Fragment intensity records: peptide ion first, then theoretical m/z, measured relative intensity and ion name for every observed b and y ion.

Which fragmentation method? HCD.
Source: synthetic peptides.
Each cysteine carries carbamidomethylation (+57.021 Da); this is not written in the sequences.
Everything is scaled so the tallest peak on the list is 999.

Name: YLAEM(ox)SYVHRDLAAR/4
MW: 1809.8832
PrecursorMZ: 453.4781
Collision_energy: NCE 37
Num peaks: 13
175.119 729 y1
277.155 140 b2
317.193 120 y3
348.192 40 b3
351.206 160 y6++
419.736 490 y7++
430.277 370 y4
469.270 450 y8++
545.304 210 y5
550.802 340 y9++
594.318 999 y10++
667.835 210 y11++
732.357 200 y12++

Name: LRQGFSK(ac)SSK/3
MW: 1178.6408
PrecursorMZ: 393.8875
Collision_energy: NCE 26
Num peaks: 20
147.113 190 y1
199.629 30 b3++
228.140 50 b4++
234.145 220 y2
246.145 60 y4++
270.192 130 b2
289.661 80 y5++
321.177 739 y3
345.190 100 b6++
363.195 30 y6++
398.251 180 b3
430.243 20 b7++
455.272 529 b4
491.282 539 y4
533.786 300 y9++
578.314 999 y5
602.341 290 b5
689.373 160 b6
725.383 70 y6
782.404 30 y7

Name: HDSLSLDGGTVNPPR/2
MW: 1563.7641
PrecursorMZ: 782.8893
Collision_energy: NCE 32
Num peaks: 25
175.119 70 y1
253.093 999 b2
272.172 50 y2
340.125 290 b3
369.224 370 y3
453.209 220 b4
483.267 110 y4
540.241 140 b5
582.336 50 y5
653.325 90 b6
683.383 60 y6
740.405 100 y7
768.352 230 b7
797.426 869 y8
825.374 10 b8
882.395 10 b9
912.453 559 y9
983.443 20 b10
1025.537 340 y10
1082.511 50 b11
1112.569 669 y11
1196.554 130 b12
1225.654 230 y12
1312.686 619 y13
1427.713 320 y14

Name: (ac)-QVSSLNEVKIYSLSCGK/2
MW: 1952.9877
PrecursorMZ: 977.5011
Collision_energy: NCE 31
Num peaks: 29
147.113 180 y1
204.134 290 y2
270.145 999 b2
357.177 400 b3
364.165 539 y3
444.209 180 b4
451.197 679 y4
557.293 130 b5
564.281 220 y5
651.313 639 y6
671.336 70 b6
699.358 140 y12++
755.900 80 y13++
799.416 170 y14++
800.378 430 b7
814.376 849 y7
842.932 370 y15++
892.467 340 y16++
899.447 100 b8
927.460 579 y8
1055.555 759 y9
1140.626 220 b10
1154.624 430 y10
1283.666 200 y11
1303.689 70 b11
1397.709 390 y12
1510.793 150 y13
1597.825 120 y14
1684.857 180 y15

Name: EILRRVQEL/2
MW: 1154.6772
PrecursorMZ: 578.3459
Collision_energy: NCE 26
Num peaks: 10
132.102 130 y1
243.134 310 b2
261.145 100 y2
334.714 60 b5++
389.203 90 y3
448.277 120 b7++
457.283 180 y7++
512.799 749 b8++
513.825 999 y8++
644.373 110 y5

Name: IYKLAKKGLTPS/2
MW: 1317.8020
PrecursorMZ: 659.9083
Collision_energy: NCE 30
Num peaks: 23
106.050 10 y1
203.103 999 y2
277.155 120 b2
304.150 140 y3
405.250 80 b3
508.337 20 b9++
518.334 140 b4
521.835 430 y10++
558.861 210 b10++
589.371 80 b5
602.351 70 y6
603.366 300 y11++
607.387 60 b11++
717.466 20 b6
730.446 80 y7
801.483 240 y8
845.561 30 b7
902.582 20 b8
914.567 260 y9
1015.666 70 b9
1042.662 130 y10
1116.714 310 b10
1205.725 20 y11

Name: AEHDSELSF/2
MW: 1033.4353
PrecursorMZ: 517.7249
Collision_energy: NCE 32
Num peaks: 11
166.086 999 y1
201.087 10 b2
253.118 619 y2
335.127 20 b6++
338.146 140 b3
435.185 30 b8++
453.173 190 b4
540.205 140 b5
669.247 519 b6
782.332 240 b7
869.364 90 b8

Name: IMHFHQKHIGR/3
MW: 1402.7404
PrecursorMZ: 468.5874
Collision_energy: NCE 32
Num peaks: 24
175.119 241 y1
232.140 218 y2
241.645 379 y4++
245.132 57 b2
305.693 46 y5++
345.224 379 y3
369.722 57 y6++
382.191 218 b3
397.692 11 b6++
438.252 505 y7++
461.739 23 b7++
482.283 701 y4
511.786 781 y8++
529.259 46 b4
530.269 23 b8++
580.315 999 y9++
610.378 310 y5
645.835 482 y10++
666.318 46 b5
738.437 299 y6
794.377 23 b6
875.496 322 y7
922.472 11 b7
1022.564 126 y8

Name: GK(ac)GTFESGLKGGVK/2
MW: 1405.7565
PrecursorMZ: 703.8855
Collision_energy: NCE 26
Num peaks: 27
147.113 160 y1
228.134 559 b2
246.181 30 y2
285.156 190 b3
303.203 20 y3
360.224 230 y4
386.203 120 b4
488.319 140 y5
511.287 50 y10++
533.272 50 b5
561.811 80 y11++
590.322 609 y12++
601.403 40 y6
630.833 50 b13++
658.425 180 y7
662.314 40 b6
675.375 180 y13++
745.457 460 y8
749.346 10 b7
874.499 380 y9
919.452 30 b9
1021.568 509 y10
1047.547 80 b10
1104.568 30 b11
1122.615 250 y11
1179.637 999 y12
1260.658 170 b13

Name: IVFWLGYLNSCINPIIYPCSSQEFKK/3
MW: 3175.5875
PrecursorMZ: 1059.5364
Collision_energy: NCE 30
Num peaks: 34
147.113 40 y1
213.160 490 b2
275.208 50 y2
360.228 380 b3
422.276 60 y3
507.240 20 y8++
546.307 280 b4
551.319 40 y4
555.766 380 y9++
637.298 190 y10++
659.392 140 b5
679.377 30 y5
716.413 70 b6
766.409 110 y6
798.908 70 y13++
853.441 100 y7
855.930 20 y14++
879.476 120 b7
912.472 50 y15++
992.560 50 b8
1013.472 110 y8
1036.003 20 y17++
1093.024 50 y18++
1110.525 999 y9
1149.567 20 y19++
1231.098 30 y20++
1259.609 120 y21++
1273.588 719 y10
1316.151 50 y22++
1386.672 240 y11
1499.756 20 y12
1580.793 20 b13
1596.809 210 y13
1710.852 50 y14